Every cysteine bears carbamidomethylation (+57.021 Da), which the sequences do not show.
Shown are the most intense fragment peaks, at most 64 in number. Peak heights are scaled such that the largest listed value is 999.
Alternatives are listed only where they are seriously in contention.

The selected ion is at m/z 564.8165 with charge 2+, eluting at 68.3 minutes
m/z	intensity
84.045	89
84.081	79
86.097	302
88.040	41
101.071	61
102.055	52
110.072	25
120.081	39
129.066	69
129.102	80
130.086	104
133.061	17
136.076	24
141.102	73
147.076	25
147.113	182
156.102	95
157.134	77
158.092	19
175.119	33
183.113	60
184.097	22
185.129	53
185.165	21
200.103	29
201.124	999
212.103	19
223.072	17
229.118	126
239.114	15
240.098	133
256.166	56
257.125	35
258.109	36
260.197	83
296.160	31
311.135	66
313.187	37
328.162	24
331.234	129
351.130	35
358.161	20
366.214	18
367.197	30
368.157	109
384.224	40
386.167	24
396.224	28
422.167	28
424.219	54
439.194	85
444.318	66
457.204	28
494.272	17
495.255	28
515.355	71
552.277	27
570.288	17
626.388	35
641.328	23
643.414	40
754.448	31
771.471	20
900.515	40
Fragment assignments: 84.045 [imm. E-H2O]; 84.081 [imm. K-NH3]; 86.097 [imm. L/I]; 88.040 [a1+]; 101.071 [imm. Q]; 102.055 [imm. E]; 129.102 [y1-H2O+]; 130.086 [y1-NH3+]; 147.113 [y1+]; 157.134 [internal AL-CO]; 185.129 [internal AL]; 200.103 [internal QA]; 201.124 [a2+]; 229.118 [b2+]; 240.098 [internal EQ-H2O]; 256.166 [internal ALA]; 257.125 [internal QQ]; 258.109 [internal EQ]; 260.197 [y2+]; 313.187 [internal QAL]; 328.162 [internal QQA]; 331.234 [y3+]; 358.161 [b3+]; 368.157 [internal EQQ-H2O]; 384.224 [internal QALA]; 386.167 [internal EQQ]; 444.318 [y4+]; 457.204 [internal EQQA]; 515.355 [y5+]; 626.388 [y6-NH3+]; 643.414 [y6+]; 754.448 [y7-NH3+]; 771.471 [y7+]; 900.515 [y8+]
Peptide matches:
#1 DIEQQALAIK (confident)
Molecular formula: C49H85N13O17 | Calculated monoisotopic mass: 1127.6186 Da | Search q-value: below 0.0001 | Residues the ladder does not order: D1-I2

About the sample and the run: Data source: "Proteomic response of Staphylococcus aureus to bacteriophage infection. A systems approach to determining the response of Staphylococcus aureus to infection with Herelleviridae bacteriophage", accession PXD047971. The sample under study is from Staphylococcus aureus. The study asks how a phage-resistant clinical Staphylococcus aureus strain of sequence type 239 responds to infection with a Herelleviridae phage. Exponential cultures were either infected with phage vB_SauM-515A1 at MOI 10 or left uninfected for 30 min, in three biological replicates, and analysed by proteomics alongside transcriptomics. Recorded for this sample: strain: SA191REV (sequence type 239); material: cells; medium: LB. enzyme=trypsin. The measurements were made on Q Exactive HF.